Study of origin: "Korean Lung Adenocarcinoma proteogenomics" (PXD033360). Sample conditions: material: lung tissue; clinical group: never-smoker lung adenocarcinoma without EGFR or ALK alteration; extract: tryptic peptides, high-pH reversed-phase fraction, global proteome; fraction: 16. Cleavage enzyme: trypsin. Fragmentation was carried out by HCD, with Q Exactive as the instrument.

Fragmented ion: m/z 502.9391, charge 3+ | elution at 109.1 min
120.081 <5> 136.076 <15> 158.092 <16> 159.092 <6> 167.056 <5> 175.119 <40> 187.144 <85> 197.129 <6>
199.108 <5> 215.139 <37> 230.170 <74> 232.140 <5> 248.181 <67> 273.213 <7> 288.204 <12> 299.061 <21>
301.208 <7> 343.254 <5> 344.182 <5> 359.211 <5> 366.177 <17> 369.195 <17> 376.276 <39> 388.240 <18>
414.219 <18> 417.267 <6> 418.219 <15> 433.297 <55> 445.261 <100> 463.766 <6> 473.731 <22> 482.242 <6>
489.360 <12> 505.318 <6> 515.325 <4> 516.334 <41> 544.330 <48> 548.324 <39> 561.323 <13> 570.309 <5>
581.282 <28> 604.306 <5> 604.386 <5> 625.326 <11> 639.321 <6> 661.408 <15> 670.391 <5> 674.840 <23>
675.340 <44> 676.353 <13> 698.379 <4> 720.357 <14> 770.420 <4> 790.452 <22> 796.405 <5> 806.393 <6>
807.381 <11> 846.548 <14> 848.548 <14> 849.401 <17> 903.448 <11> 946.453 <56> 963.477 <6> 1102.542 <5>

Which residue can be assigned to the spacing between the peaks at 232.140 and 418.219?
Gap of 186.079 observed, consistent with residue mass 186.079 for tryptophan (W).

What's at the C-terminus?
Arginine, written R.

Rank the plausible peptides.
(+229.16)-ASGVPERYWGR
Assignment confidence: firm

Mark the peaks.
136.076 → imm Y
158.092 → y1-NH3
159.092 → imm W
175.119 → y1
230.170 → tag ion
232.140 → y2
273.213 → a1
301.208 → b1
369.195 → y5²⁺
388.240 → b2
417.267 → a3
418.219 → y3
445.261 → b3
463.766 → b7²⁺
473.731 → y7-NH3²⁺
482.242 → y7²⁺
516.334 → a4
544.330 → b4
581.282 → y4
720.357 → y5-NH3
770.420 → b6
849.401 → y6-NH3
946.453 → y7-NH3
963.477 → y7
1102.542 → y9-NH3

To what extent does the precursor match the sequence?
Theoretical m/z = 502.9387, thus error = +0.8 ppm.

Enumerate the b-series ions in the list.
b1, b2, b3, b4, b6 and b7.